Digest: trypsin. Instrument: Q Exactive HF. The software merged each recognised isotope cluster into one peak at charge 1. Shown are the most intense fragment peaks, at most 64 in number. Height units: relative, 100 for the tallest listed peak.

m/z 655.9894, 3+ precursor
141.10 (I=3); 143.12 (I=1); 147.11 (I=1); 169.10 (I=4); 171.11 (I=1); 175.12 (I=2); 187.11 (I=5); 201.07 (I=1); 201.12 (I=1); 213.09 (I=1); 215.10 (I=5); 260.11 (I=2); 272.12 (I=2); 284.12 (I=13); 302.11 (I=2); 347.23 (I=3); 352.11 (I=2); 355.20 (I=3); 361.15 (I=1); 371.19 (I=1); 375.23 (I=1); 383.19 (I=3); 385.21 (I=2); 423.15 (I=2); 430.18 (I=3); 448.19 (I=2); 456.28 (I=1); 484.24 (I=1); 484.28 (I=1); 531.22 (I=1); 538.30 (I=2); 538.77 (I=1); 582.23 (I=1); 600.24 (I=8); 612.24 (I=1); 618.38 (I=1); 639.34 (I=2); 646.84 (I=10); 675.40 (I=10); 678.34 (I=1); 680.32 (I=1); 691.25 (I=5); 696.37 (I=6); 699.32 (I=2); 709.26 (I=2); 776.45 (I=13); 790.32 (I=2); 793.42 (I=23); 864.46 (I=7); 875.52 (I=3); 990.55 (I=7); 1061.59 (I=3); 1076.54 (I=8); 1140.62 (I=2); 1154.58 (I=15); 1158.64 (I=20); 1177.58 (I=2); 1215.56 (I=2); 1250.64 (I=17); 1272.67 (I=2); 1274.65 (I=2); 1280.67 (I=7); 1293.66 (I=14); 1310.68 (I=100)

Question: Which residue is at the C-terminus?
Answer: K, lysine.

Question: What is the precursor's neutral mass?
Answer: The neutral mass is 1964.946 Da, from (m/z − 1.00728) × 3.

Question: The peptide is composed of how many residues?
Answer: It has 19 residues.

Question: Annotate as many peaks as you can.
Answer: 147.11 [y1] | 260.11 [b2] | 284.12 [int(PAD)] | 347.23 [y3] | 361.15 [b3] | 383.19 [int(VPAD)] | 430.18 [b4-H2O] | 448.19 [b4] | 484.24 [int(PADVT)] | 618.38 [y6] | 675.40 [y7] | 691.25 [b6-H2O] | 709.26 [b6] | 776.45 [y8] | 790.32 [b7-H2O] | 875.52 [y9] | 990.55 [y10] | 1061.59 [y11] | 1140.62 [y12-H2O] | 1158.64 [y12]

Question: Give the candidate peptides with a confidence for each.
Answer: VC[+57.0215]TSC[+57.0215]TVPADVTGSAITVK (prob. 99%)

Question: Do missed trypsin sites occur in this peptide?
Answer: Zero missed sites.